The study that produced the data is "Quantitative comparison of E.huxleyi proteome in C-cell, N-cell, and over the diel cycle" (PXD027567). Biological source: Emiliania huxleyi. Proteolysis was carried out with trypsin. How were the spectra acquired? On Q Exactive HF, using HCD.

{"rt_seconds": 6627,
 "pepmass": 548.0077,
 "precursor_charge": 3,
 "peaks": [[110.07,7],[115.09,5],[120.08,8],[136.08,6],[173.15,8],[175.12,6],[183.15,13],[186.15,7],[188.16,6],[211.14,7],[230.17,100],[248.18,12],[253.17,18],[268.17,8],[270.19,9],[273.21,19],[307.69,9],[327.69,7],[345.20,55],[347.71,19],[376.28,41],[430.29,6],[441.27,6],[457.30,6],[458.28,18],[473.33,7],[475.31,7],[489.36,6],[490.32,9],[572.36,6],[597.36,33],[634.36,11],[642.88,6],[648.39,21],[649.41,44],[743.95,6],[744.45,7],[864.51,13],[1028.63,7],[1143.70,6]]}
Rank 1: (tmt)-DLRPLGLTGNK(tmt), 0.99
Mods: a TMT 6/10/11-plex tag on the N-terminus and a TMT 6/10/11-plex tag on K11; Chemical formula: C67[13C]8H130N18[15N]2O20; Monoisotopic mass: 1640.9979 Da; Error: +2.0 ppm; Explained intensity: 72%; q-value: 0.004; From protein: Serine hydroxymethyltransferase (EMIHUDRAFT_433725, R1DPF5); Location: 342-352; Organism: Emiliania huxleyi
Identified fragments: 183.15 -> internal-PL-28 | 211.14 -> internal-PL | 230.17 -> cleaved tag | 268.17 -> internal-PLG | 270.19 -> internal-LR | 307.69 -> b3^2 | 345.20 -> b1 | 347.71 -> b4-17^2 | 376.28 -> y1 | 430.29 -> a2 | 441.27 -> b6^2 | 458.28 -> b2 | 490.32 -> y2 | 597.36 -> b3-17 | 648.39 -> y4 | 649.41 -> y10^2 | 744.45 -> y5-17 | 864.51 -> b6-17 | 1028.63 -> y8